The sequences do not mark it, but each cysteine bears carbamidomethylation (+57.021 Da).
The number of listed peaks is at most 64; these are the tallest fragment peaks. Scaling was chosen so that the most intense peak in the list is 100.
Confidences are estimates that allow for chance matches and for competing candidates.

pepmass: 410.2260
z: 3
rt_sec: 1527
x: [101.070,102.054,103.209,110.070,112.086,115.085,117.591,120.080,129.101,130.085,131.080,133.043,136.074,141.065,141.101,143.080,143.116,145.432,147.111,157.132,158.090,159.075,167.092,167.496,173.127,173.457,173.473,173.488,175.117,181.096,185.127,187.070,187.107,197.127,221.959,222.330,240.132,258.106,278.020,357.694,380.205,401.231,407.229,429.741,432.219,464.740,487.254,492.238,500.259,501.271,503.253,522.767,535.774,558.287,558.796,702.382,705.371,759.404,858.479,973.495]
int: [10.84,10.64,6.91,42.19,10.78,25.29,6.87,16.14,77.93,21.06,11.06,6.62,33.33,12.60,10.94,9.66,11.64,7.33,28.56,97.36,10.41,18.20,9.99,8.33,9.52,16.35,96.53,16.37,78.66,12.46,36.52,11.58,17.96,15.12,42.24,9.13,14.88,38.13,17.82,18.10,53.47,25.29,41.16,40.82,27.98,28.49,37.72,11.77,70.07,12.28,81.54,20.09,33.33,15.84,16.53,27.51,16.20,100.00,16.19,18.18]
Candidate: no confident match

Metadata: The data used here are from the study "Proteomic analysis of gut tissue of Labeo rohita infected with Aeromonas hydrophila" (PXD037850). The analysed material came from Labeo rohita. Sample details: material: intestine tissue; treatment: vehicle (PBS injection); time: 48 hours post infection. The protease used was trypsin. The mass spectrometer used was Orbitrap Fusion, with HCD as the fragmentation method.